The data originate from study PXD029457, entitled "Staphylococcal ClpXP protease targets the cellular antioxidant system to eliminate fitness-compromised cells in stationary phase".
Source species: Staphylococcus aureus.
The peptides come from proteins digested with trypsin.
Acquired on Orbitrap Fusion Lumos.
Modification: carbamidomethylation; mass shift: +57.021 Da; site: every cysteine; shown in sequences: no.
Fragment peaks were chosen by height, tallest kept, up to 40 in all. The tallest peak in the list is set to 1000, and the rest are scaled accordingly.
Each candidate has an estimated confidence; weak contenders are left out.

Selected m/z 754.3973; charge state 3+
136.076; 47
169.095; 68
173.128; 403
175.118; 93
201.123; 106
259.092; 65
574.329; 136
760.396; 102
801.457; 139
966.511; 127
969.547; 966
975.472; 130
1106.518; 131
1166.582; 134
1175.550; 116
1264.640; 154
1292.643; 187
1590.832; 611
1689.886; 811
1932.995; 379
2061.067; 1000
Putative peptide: SIEEIVANLDSVPANIQTAVR + a sodium ion in place of a proton (+21.982 Da) (site open)
Probability: 90%
Source protein: Superoxide dismutase [Mn/Fe] 1 (sodA, P0A0J1); Location: 52-72; Organism: Staphylococcus aureus
Fragment assignments:
136.076; 47 = unknown
169.095; 68 = unknown
173.128; 403 = a2
175.118; 93 = y1
201.123; 106 = b2
259.092; 65 = int EE
574.329; 136 = y5
760.396; 102 = y14^2
801.457; 139 = y7
966.511; 127 = y18^2
969.547; 966 = y9
975.472; 130 = unknown
1106.518; 131 = b10
1166.582; 134 = unknown
1175.550; 116 = b11-H2O
1264.640; 154 = a12
1292.643; 187 = b12
1590.832; 611 = y15
1689.886; 811 = y16
1932.995; 379 = unknown
2061.067; 1000 = y19